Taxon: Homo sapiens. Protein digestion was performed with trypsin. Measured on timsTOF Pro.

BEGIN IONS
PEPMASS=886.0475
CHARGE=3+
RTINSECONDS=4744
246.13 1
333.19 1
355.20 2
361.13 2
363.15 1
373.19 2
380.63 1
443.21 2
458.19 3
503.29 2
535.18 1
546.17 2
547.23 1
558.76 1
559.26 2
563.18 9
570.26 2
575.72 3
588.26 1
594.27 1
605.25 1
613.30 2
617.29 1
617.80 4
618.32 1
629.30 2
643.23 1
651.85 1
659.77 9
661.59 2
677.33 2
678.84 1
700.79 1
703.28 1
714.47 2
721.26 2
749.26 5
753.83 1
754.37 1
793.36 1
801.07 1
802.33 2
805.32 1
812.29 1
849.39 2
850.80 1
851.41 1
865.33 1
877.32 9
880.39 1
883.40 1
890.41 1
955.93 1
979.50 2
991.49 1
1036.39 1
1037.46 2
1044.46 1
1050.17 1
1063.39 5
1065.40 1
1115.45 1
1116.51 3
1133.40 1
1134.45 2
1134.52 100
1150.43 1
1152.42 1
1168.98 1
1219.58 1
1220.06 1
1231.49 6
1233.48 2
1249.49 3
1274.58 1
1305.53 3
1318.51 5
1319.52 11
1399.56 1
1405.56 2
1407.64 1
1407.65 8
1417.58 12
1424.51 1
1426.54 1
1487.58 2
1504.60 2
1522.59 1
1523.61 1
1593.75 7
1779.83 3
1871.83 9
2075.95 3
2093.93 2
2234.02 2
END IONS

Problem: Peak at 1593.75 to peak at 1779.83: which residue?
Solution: The gap equals 186.08 and corresponds to tryptophan (W), which has a residue mass of 186.08.

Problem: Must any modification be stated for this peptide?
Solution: Yes, the peptide is modified: propionamide on C3, propionamide on C11 and propionamide on C18.

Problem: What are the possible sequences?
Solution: SDC[Propionamide]GEWQWSVC[Propionamide]VPTSGDC[Propionamide]GLGTR (99%)

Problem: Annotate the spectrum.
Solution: 333.19 [y3], 503.29 [y5], 677.33 [y6], 849.39 [y8], 1037.46 [y10], 1134.52 [y11], 617.29 [y12(2+)], 1407.64 [y13], 1593.75 [y15], 1779.83 [y16], 890.41 [y16(2+)], 2093.93 [y18], 563.18 [b5], 749.26 [b6], 877.32 [b7], 1063.39 [b8], 1150.43 [b9], 1249.49 [b10], 1522.59 [b12], 1116.51 [y11-H2O], 558.76 [y11-H2O(2+)], 559.26 [y11-NH3(2+)], 2075.95 [y18-H2O], 1133.40 [b9-NH3], 1231.49 [b10-H2O], 1405.56 [b11-H2O], 1504.60 [b12-H2O], 535.18 [a5], 721.26 [a6], 373.19 [WSV internal], 547.23 [WSVC[Propionamide] internal], 588.26 [WQWS internal]

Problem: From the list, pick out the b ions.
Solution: b5, b6, b7, b8, b9, b10 and b12.

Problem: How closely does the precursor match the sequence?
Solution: The calculated m/z is 886.0457, so the error is +2.1 ppm.

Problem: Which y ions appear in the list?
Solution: y3, y5, y6, y8, y10, y11, y12, y13, y15, y16 and y18.

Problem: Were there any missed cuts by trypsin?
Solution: There are none.